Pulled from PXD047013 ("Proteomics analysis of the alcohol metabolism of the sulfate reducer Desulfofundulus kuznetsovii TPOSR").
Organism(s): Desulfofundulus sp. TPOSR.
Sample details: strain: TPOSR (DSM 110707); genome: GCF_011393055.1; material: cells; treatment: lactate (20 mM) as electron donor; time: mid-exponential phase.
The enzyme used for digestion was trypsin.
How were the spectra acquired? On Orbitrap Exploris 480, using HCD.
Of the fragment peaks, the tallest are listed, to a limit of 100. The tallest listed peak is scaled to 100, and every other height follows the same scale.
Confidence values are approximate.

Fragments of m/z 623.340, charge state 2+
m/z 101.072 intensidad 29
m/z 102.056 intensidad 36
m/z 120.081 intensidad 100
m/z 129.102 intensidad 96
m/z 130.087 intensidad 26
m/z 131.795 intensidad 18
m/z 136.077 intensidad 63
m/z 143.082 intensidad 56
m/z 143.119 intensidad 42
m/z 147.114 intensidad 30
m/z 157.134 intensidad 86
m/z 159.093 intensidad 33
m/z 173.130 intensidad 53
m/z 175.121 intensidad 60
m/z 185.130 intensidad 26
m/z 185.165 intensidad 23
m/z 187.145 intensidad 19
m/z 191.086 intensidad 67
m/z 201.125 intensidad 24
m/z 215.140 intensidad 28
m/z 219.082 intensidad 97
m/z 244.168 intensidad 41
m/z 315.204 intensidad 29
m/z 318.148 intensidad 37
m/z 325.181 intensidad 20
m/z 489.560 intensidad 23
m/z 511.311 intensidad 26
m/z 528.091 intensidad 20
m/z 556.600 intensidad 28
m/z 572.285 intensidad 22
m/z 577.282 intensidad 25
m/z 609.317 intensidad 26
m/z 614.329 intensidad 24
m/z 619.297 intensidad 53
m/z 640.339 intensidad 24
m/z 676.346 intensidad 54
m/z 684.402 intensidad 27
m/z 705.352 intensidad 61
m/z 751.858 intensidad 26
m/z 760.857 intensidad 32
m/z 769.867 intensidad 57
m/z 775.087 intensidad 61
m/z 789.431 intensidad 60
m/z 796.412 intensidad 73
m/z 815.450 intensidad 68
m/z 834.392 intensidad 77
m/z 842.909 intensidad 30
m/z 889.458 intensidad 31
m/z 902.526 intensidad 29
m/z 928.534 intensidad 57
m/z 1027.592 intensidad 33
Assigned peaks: {"219.082": "b2", "129.102": "y1-H2O", "815.450": "y7", "191.086": "a2", "928.534": "y8", "244.168": "y2", "318.148": "b3", "1027.592": "y9", "147.114": "y1", "315.204": "y3", "101.072": "immonium Q", "684.402": "y6", "130.087": "y1-NH3", "614.329": "p-H2O²⁺"}
Suggested sequence: SMVLMQQLAPK
Confidence: 99%
Explained intensity: 30% | Bond coverage: 7 of 10 | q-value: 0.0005 | Observed mass: 1244.665 Da | Residues the ladder does not order: S1-M2, Q6-L8